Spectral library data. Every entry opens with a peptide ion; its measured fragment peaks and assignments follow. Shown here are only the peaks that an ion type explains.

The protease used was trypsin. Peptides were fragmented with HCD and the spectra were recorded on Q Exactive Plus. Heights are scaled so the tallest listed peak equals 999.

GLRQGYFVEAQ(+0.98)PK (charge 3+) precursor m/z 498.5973
1. 129.10 [999] (y1-H2O)
2. 120.08 [858] (imm F)
3. 136.08 [701] (imm Y)
4. 244.16 [624] (y2)
5. 147.11 [452] (y1)
6. 130.09 [271] (y1-NH3)
7. 573.28 [259] (y5)
8. 822.42 [227] (b7)
9. 675.36 [204] (b6)
10. 647.36 [174] (a6)
11. 794.43 [161] (a7)
12. 672.35 [150] (y6)
13. 143.12 [144] (a2)
14. 444.25 [108] (y4)
15. 226.15 [107] (y2-H2O)
16. 555.28 [96] (y5-H2O)
17. 355.20 [91] (y3-H2O)
18. 171.11 [77] (b2)
19. 327.21 [67] (b3)
20. 819.42 [67] (y7)
21. 512.29 [56] (b5)
22. 300.15 [50] (internal-VEA)
23. 187.11 [44] (y3++)
Conf.: 98%